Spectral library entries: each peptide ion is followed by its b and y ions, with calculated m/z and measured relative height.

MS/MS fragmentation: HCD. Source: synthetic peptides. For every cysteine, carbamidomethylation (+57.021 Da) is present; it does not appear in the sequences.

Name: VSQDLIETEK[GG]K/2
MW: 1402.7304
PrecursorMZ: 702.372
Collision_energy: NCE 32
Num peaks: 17
147.113 9 y1
187.108 10 b2
315.166 3 b3
389.251 45 y2
430.193 27 b4
518.293 16 y3
543.277 13 b5
609.322 4 y9^2
619.341 49 y4
652.838 6 y10^2
656.361 3 b6
748.384 100 y5
861.468 90 y6
974.552 36 y7
1089.579 55 y8
1217.637 9 y9
1304.669 10 y10

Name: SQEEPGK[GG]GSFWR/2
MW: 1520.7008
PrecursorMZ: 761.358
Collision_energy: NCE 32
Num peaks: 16
175.119 5 y1
216.098 36 b2
345.140 20 b3
361.198 4 y2
447.733 2 y6^2
474.183 3 b4
508.267 4 y3
524.770 32 y8^2
595.299 3 y4
652.320 24 y5
870.395 1 b7
894.458 5 y6
951.480 12 y7
1048.532 100 y8
1177.575 15 y9
1306.617 18 y10

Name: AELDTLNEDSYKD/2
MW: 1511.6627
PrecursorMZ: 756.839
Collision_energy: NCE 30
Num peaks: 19
134.045 2 y1
201.087 100 b2
262.140 24 y2
314.171 14 b3
425.203 7 y3
429.198 9 b4
512.235 19 y4
530.246 11 b5
542.743 2 y9^2
627.262 15 y5
643.330 3 b6
656.799 4 y11^2
756.305 9 y6
870.348 52 y7
886.415 1 b8
983.432 30 y8
1084.479 35 y9
1199.506 50 y10
1312.590 30 y11

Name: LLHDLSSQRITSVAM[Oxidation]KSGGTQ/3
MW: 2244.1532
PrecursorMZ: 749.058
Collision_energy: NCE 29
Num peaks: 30
147.076 47 y1
227.175 18 b2
248.124 18 y2
305.146 6 y3
362.167 3 y4
364.234 85 b3
449.199 15 y5
479.261 41 b4
525.788 15 b9^2
577.294 21 y6
582.330 12 b10^2
592.345 21 b5
632.854 12 b11^2
676.370 15 b12^2
679.377 12 b6
724.329 9 y7
725.904 9 b13^2
740.383 9 y14^2
761.423 15 b14^2
783.899 15 y15^2
827.415 41 y16^2
834.941 9 b15^2
883.957 50 y17^2
894.435 6 y9
941.470 100 y18^2
981.467 9 y10
1010.000 44 y19^2
1050.569 6 b9
1066.542 3 y20^2
1082.515 6 y11

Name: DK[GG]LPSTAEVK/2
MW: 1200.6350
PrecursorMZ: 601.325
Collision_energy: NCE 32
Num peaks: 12
147.113 3 y1
246.181 5 y2
358.172 17 b2
375.224 2 y3
446.261 3 y4
471.256 26 b3
543.811 2 y9^2
547.309 4 y5
634.341 6 y6
731.393 100 y7
844.477 32 y8
956.468 2 b8

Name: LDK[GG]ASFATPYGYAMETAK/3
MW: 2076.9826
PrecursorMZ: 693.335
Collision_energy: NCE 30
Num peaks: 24
147.113 9 y1
218.150 6 y2
229.118 12 b2
319.198 11 y3
407.194 4 y7^2
448.240 12 y4
471.256 10 b3
474.743 5 b8^2
542.293 10 b4
565.763 92 y10^2
579.281 19 y5
616.287 12 y11^2
629.325 9 b5
633.312 3 b11^2
650.318 35 y6
776.394 17 b6
813.381 24 y7
847.431 28 b7
870.403 100 y8
948.479 26 b8
966.446 3 b17^2
1033.466 50 y9
1130.519 73 y10
1231.566 5 y11